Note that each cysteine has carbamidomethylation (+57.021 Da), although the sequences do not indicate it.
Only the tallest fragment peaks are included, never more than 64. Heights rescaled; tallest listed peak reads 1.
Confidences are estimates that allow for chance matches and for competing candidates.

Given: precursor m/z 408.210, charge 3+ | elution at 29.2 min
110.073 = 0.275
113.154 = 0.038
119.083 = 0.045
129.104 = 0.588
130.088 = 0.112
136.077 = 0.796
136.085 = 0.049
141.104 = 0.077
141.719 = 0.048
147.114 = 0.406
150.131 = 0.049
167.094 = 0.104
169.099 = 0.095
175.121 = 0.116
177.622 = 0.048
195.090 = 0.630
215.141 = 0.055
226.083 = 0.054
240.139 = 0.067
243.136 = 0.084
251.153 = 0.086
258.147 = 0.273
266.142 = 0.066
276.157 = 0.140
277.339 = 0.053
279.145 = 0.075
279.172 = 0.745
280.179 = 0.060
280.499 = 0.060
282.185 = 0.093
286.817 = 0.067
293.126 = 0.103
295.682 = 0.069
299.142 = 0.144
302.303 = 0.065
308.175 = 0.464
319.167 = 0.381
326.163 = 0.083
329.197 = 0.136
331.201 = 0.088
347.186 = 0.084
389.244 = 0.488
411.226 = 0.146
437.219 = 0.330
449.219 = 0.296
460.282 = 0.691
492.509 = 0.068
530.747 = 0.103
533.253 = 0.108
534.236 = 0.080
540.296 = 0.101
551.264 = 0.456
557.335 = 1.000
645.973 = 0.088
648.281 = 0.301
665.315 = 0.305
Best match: GHLENN(+0.98)PALEK
Posterior probability: 70%
Could also be: GHLENNPALEK picked at isotope +1 (prob. 20%); GHLEN(+0.98)NPALEK (prob. 10%)
Measured neutral mass: 1221.608 Da
Identified fragments for the first candidate:
110.073: immonium H
129.104: y1-H2O
130.088: y1-NH3
141.104: int. PA-CO
147.114: y1
167.094: a2
169.099: int. PA
195.090: b2
215.141: int. LE-CO
243.136: int. LE
251.153: int. HL
258.147: y2-H2O
276.157: y2
279.172: y5 2+
280.179: a3
282.185: int. PAL
308.175: b3
389.244: y3
411.226: int. PALE
437.219: b4
460.282: y4
533.253: b5-H2O
534.236: b5-NH3
551.264: b5
557.335: y5
648.281: b6-H2O

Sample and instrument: organism=Homo sapiens. Digestion of the proteins employed trypsin. Fragmentation was done with HCD.